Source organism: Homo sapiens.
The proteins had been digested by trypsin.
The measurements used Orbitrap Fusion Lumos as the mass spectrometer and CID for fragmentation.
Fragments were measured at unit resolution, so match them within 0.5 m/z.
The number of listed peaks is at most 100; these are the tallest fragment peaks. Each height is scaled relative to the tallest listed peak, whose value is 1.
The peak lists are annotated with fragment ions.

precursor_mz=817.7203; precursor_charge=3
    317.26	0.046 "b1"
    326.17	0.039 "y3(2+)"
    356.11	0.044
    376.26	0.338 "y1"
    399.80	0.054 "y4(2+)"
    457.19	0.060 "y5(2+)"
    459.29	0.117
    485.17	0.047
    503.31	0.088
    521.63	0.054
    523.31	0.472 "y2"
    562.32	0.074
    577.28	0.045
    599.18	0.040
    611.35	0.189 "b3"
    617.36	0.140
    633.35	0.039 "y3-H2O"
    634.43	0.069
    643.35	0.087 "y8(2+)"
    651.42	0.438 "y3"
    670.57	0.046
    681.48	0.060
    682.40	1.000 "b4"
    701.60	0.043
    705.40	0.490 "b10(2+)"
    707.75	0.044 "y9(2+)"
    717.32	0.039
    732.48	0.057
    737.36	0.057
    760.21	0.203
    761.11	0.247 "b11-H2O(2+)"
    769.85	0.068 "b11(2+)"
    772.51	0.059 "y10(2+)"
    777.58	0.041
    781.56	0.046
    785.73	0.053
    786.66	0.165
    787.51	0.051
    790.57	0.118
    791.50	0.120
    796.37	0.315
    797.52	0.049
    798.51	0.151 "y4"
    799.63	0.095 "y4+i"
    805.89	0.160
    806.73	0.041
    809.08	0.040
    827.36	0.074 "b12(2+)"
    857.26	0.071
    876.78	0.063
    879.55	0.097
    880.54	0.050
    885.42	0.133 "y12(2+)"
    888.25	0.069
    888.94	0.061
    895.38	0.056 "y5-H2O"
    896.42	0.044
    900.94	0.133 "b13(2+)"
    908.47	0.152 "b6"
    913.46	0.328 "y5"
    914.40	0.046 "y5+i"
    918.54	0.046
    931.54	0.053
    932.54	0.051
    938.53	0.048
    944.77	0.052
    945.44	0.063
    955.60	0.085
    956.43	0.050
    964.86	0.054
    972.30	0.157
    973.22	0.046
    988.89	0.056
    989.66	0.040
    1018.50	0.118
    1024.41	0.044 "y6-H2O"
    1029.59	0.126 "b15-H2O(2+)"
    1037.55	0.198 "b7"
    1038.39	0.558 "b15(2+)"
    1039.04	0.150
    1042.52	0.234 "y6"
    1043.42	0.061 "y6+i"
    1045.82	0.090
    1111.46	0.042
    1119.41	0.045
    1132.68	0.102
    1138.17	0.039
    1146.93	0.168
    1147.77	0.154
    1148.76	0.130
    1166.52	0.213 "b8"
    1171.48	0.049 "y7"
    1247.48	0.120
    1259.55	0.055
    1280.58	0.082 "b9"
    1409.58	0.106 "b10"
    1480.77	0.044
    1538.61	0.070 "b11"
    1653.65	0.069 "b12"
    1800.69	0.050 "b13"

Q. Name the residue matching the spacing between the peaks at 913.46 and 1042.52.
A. The match is glutamate (E): gap 129.06, residue mass 129.04.

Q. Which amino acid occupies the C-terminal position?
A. Lysine (K).

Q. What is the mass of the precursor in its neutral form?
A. 2450.139 Da, obtained as 3 × (m/z − 1.00728).

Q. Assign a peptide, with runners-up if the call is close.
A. [TMT6plex]-SFFAPEEENEEDFQM[Oxidation]K[TMT6plex], firm

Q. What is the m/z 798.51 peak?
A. The signal at m/z 798.51 is annotated y4: the last 4 residues (FQMK), charge 1+.